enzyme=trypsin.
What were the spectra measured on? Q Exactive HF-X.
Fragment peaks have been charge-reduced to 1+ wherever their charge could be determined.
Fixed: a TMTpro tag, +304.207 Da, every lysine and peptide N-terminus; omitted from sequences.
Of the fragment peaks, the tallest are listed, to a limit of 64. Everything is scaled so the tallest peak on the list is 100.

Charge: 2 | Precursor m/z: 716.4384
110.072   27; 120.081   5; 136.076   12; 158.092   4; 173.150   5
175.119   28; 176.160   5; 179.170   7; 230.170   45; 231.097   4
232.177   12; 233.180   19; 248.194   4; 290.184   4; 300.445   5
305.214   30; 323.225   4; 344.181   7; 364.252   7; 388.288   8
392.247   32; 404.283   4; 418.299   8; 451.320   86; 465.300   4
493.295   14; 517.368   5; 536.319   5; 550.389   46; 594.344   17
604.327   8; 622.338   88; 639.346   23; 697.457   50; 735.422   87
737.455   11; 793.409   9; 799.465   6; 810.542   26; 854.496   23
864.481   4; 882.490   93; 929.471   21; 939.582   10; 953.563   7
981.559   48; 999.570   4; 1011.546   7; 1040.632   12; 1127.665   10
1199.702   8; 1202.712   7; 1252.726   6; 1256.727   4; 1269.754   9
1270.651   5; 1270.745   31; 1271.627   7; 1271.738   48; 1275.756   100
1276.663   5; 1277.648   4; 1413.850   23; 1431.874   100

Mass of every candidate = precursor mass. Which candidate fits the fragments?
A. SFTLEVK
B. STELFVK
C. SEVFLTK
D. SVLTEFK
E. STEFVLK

Option B.

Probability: 99%
Matched peaks:
451.320 → y1
550.389 → y2
697.457 → y3
810.542 → y4
939.582 → y5
1040.632 → y6
392.247 → b1
493.295 → b2
622.338 → b3
735.422 → b4
882.490 → b5
981.559 → b6
604.327 → b3-H2O
864.481 → b5-H2O
364.252 → a1
465.300 → a2
594.344 → a3
854.496 → a5
953.563 → a6
1431.874 → prec
231.097 → internal TE
344.181 → internal TEL
120.081 → immonium F
305.214 → cleaved tag